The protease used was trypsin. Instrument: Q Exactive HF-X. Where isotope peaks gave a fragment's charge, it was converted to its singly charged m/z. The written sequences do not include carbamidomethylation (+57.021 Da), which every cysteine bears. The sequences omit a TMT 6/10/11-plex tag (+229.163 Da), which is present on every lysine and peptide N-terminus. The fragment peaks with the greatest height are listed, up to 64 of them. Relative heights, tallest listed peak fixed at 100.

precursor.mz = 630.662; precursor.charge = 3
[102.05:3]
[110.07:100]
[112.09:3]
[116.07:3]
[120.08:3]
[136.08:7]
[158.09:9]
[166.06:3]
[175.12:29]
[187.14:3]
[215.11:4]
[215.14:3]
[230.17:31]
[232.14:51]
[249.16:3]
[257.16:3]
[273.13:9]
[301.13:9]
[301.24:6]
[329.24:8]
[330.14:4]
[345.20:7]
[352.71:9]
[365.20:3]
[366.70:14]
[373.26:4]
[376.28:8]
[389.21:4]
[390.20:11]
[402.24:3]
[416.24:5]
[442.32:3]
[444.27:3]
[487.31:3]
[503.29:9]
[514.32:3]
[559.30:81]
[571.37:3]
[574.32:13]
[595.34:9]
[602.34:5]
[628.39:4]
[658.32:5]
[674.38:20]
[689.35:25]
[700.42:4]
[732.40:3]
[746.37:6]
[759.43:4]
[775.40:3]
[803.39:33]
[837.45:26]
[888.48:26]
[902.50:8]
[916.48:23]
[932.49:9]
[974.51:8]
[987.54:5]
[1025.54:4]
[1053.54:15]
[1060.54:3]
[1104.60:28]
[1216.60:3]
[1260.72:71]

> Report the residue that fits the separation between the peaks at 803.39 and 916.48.
Spacing 113.09 -> leucine or isoleucine (L/I), residue mass 113.08.

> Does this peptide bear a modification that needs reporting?
Yes. Mods: deamidation on N4.

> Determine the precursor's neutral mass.
1888.964 Da, obtained as 3 × (m/z − 1.00728).

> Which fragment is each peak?
110.07 = H immonium, 112.09 = R-NH3 immonium, 136.08 = Y immonium, 158.09 = y1-NH3, 175.12 = y1, 187.14 = internal IT-CO, 215.11 = y2-NH3, 215.14 = internal IT, 230.17 = tag ion, 232.14 = y2, 273.13 = internal HY-CO, 301.13 = internal HY, 330.14 = y3-NH3, 390.20 = b1, 503.29 = b2, 574.32 = b3, 674.38 = y6, 689.35 = b4, 746.37 = b5, 775.40 = a6, 803.39 = b6, 837.45 = y7, 888.48 = a7, 916.48 = b7, 974.51 = y8, 1025.54 = a8, 1053.54 = b8, 1216.60 = b9

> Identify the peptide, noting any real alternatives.
CLAN(deam)GGIHYITLDGR
Certainty: 99%

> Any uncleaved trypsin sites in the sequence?
There are none.

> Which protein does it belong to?
IgGFc-binding protein (FCGBP, Q9Y6R7), residues 4856 to 4870.

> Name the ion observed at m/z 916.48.
Ion b7 is the peak at m/z 916.48: the first 7 residues (CLANGGI), charge 1+.

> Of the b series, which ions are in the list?
b1, b2, b3, b4, b5, b6, b7, b8 and b9.